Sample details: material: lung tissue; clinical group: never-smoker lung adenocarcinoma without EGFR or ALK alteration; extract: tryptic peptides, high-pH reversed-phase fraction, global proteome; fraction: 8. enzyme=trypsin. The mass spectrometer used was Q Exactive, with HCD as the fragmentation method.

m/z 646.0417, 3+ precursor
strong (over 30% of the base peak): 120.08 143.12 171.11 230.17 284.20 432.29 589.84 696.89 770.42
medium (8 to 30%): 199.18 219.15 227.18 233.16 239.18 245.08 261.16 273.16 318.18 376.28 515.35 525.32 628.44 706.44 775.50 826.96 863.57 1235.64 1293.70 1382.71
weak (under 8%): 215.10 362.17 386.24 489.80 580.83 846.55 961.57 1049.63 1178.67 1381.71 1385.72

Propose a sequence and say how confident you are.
{"GLLLFVDEADAFLRK[TMT6plex]": "99%"}

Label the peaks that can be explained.
376.28 y1+
863.57 y5+
432.29 y5++
489.80 y6++
1049.63 y7+
525.32 y7++
1178.67 y8+
589.84 y8++
1293.70 y9+
696.89 y10++
770.42 y11++
826.96 y12++
171.11 b2+
284.20 b3+
515.35 y2-NH3+
628.44 y3-NH3+
775.50 y4-NH3+
846.55 y5-NH3+
961.57 y6-NH3+
580.83 y8-H2O++
143.12 a2+
199.18 LL-CO internal
215.10 VD internal
227.18 LL internal
233.16 LF-CO internal
245.08 DE internal
261.16 LF internal
362.17 FVD internal
120.08 Imm-F
230.17 tag ion

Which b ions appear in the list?
b2 and b3.

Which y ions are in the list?
y1, y5, y6, y7, y8, y9, y10, y11 and y12.

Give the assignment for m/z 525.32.
The signal at m/z 525.32 is annotated y7++: the last 7 residues (ADAFLRK), charge 2+.

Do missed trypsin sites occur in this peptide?
The number of missed sites is 1: after R14.